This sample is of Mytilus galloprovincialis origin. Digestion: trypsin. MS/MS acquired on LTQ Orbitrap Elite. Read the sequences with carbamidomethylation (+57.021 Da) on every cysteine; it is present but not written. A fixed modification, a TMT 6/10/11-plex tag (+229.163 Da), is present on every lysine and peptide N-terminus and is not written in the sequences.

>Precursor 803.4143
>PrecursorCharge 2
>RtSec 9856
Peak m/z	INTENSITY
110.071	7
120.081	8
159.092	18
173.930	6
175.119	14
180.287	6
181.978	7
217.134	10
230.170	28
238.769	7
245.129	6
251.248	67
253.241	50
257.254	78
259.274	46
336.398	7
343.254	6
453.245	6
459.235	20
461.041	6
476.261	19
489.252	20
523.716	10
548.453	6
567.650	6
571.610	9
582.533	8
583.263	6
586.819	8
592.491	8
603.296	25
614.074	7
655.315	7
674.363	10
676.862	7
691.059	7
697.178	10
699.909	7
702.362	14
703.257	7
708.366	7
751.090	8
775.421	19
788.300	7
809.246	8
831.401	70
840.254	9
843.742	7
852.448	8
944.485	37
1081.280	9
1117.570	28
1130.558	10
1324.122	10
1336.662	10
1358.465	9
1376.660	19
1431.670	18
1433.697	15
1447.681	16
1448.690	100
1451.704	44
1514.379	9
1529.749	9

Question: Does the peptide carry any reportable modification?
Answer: No, nothing to report.

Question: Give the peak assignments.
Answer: 175.119 is y1 | 476.261 is y4 | 775.421 is y6 | 1117.570 is y9 | 489.252 is b3 | 603.296 is b4 | 702.362 is b5 | 831.401 is b6 | 944.485 is b7 | 1130.558 is b8 | 459.235 is y4-NH3 | 674.363 is a5 | 120.081 is F immonium | 159.092 is W immonium | 230.170 is tag ion

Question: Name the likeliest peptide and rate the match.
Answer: SGDNVELWPFGR
How sure: 99%

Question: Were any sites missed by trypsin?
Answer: Missed sites: 0.

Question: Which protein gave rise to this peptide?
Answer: Metalloendopeptidase (MGAL_10B044737, A0A8B6DBF4), residues 25 to 36.